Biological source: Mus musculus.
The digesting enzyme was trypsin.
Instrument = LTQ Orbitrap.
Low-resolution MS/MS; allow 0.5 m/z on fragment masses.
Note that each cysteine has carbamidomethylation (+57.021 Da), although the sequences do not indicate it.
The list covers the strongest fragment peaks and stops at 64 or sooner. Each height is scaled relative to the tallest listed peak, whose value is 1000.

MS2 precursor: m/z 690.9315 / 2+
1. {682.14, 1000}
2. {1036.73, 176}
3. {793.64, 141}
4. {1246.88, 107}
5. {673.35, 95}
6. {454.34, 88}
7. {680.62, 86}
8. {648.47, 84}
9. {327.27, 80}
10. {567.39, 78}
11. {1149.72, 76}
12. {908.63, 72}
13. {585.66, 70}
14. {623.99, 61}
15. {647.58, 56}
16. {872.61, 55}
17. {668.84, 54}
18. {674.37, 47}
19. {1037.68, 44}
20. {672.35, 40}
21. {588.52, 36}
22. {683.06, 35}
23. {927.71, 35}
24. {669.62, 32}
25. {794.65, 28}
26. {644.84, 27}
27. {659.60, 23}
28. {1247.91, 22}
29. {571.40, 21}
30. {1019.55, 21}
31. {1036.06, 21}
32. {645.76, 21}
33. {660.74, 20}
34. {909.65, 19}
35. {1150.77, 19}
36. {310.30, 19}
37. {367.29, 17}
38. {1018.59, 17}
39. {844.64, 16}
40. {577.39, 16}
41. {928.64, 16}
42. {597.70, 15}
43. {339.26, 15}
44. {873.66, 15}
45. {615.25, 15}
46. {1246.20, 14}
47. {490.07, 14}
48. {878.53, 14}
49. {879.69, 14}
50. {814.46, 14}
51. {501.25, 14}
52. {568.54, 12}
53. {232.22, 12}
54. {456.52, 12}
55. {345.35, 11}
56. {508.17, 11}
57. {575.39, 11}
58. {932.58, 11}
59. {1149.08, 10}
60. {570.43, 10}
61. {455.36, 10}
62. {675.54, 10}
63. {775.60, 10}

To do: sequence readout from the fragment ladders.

Charge 2+ and m/z 690.9315 put the neutral mass of the precursor at 1379.848 Da.

y series (read from the C-terminus; start 19.018, water plus a proton):
y 454.34: +435.32 = residues not identified by this step
y 567.39: +113.05 = L/I
y 680.62: +113.23 = L/I
y 793.64: +113.02 = L/I
y 908.63: +114.99 = D
y 1036.73: +128.10 = K/Q
y 1149.72: +112.99 = L/I
y 1246.88: +97.16 = P
How far from the last y ion to MH+? 133.98 = residues not identified by this step

b-ion series, N-terminus onward, starting at 1.007 (a proton):
b 588.52: +587.51 = residues not identified by this step
b 927.71: +339.19 = residues not identified by this step
Remaining mass between the last b ion and MH+ - H2O: 435.14 = residues not identified by this step

Combined: (133.98 Da)PL(K/Q)DLLL(435.32 Da). These steps give only the mass of each gap. L is written for L/I.

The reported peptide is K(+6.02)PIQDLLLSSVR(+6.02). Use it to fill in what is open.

133.98 Da is K(+6.02), whose residues add up to 134.115.
435.32 Da is SSVR(+6.02), whose residues add up to 435.254.
The whole peptide comes to 1379.854 Da, against 1379.848 measured.

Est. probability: 0.99
Annotated peaks:
y4 454.34
y5 567.39
y6 680.62
y7 793.64
y8 908.63
y9 1036.73
y10 1149.72
y11 1246.88
y11^2 623.99
b5 588.52
b8 927.71
b3-H2O 327.27
b5-NH3 571.40
precursor-H2O^2 682.14
y5 isotope 568.54
y7 isotope 794.65
b8 isotope 928.64
y9 isotope 1037.68
y10 isotope 1150.77
y11 isotope 1247.91